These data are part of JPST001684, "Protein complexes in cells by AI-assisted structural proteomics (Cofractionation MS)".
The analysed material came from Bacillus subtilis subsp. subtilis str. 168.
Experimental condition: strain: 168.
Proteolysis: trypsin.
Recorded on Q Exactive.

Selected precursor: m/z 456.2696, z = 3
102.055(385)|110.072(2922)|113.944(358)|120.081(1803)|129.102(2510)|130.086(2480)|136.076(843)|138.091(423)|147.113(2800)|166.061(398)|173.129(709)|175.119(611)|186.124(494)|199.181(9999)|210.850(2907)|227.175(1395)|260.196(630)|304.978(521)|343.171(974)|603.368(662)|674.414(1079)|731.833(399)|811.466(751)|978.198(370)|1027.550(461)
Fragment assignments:
m/z 147.11: y1
m/z 260.20: y2
m/z 603.37: y5
m/z 674.41: y6
m/z 811.47: y7
m/z 1027.55: y9
m/z 227.18: b2
m/z 129.10: y1-18
m/z 130.09: y1-17
m/z 199.18: a2
m/z 102.06: Imm-E
m/z 110.07: Imm-H
Top hit: LIISEHALETIK (0.99)
Theoretical neutral mass: 1365.7868 Da; Cleavages seen: 7 of 11; Species: Bacillus subtilis; Observed mass: 1365.787 Da; Residues whose order the peaks leave open: S4-E5, L8-T10